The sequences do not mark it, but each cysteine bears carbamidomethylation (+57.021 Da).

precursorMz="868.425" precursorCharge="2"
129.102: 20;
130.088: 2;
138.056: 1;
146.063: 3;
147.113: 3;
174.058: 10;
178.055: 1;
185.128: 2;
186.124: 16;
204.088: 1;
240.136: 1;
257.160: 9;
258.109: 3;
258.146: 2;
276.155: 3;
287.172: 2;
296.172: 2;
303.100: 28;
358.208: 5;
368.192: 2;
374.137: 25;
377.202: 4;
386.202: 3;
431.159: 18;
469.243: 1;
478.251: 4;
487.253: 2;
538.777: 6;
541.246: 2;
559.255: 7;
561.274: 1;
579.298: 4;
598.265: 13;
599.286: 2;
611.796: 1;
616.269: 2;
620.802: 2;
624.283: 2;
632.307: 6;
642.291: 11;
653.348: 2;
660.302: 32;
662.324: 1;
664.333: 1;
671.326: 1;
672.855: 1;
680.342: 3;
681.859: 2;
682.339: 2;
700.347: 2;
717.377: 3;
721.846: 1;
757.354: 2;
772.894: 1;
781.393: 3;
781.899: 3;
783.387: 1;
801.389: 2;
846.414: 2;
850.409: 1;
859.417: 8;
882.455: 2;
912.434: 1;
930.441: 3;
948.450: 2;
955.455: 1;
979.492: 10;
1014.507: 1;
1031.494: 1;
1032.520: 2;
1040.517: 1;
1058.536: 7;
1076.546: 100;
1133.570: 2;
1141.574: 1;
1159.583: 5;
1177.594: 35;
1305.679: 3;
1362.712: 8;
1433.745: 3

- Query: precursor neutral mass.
  Computed: 1734.835 Da. Method: (m/z − 1.00728) × 2.

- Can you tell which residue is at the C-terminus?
  Lysine (K).

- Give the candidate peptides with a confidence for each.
  [+42.0106]-MEAGKTPPTTTTTTEK
ID confidence: very high, 99%
Other candidates: none

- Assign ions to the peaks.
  {"y1": 147.113, "y2": 276.155, "y3": 377.202, "y4": 478.251, "y5": 579.298, "y6": 680.342, "y7": 781.393, "y9": 979.492, "y10": 1076.546, "y10 2+": 538.777, "y11": 1177.594, "y12": 1305.679, "y12 2+": 653.348, "y13": 1362.712, "y13 2+": 681.859, "y14": 1433.745, "y14 2+": 717.377, "y15 2+": 781.899, "b1": 174.058, "b2": 303.100, "b3": 374.137, "b4": 431.159, "b5": 559.255, "b6": 660.302, "b7": 757.354, "b9": 955.455, "y1-H2O": 129.102, "y1-NH3": 130.088, "y2-H2O": 258.146, "y10-H2O": 1058.536, "y11-H2O": 1159.583, "y13-H2O 2+": 672.855, "y15-H2O 2+": 772.894, "b5-H2O": 541.246, "b6-H2O": 642.291, "b12-H2O 2+": 620.802, "b13-H2O 2+": 671.326, "b14-H2O 2+": 721.846, "a1": 146.063, "a6": 632.307, "precursor-H2O 2+": 859.417, "internal GK": 186.124, "internal AGK": 257.160, "internal EAG": 258.109, "internal GKT": 287.172, "internal AGKT": 358.208, "internal EAGK": 386.202}

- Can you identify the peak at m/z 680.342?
  The peak at m/z 680.342 is y6: the last 6 residues (TTTTEK), charge 1+.

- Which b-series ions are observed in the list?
  b1, b2, b3, b4, b5, b6, b7 and b9.

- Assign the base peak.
  The peak at m/z 1076.546 belongs to y10, i.e. the last 10 residues (PPTTTTTTEK), charge 1+.